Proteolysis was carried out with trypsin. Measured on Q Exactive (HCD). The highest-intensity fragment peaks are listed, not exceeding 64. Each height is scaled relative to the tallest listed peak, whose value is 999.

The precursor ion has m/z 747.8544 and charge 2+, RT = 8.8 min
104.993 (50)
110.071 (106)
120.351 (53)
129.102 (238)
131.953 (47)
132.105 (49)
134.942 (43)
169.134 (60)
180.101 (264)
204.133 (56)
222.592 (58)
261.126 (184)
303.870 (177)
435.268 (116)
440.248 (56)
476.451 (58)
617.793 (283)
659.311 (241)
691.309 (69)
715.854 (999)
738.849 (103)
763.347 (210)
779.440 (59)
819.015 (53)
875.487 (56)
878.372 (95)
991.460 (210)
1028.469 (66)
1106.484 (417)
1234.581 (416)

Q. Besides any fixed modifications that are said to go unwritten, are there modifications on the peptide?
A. Yes, specifically oxidation on M2 and carbamidomethylation on C8.

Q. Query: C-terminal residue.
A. Lysine (K)

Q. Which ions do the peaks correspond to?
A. 204.133 y(2) +GK | 763.347 y(6) | 878.372 y(7) +D | 991.460 y(8) +L | 1106.484 y(9) +D | 1234.581 y(10) +K | 617.793 y(10) 2+ | 691.309 y(11) 2+ +M[Oxidation] | 261.126 b(2) +IM[Oxidation] | 129.102 y(1)-H2O | 659.311 y(11)-CH4SO 2+ | 440.248 b(4)-CH4SO | 715.854 parent-CH4SO 2+ | 738.849 parent-H2O 2+

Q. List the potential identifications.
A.
1) IM[Oxidation]KDLDQC[Carbamidomethyl]RDGK [99%]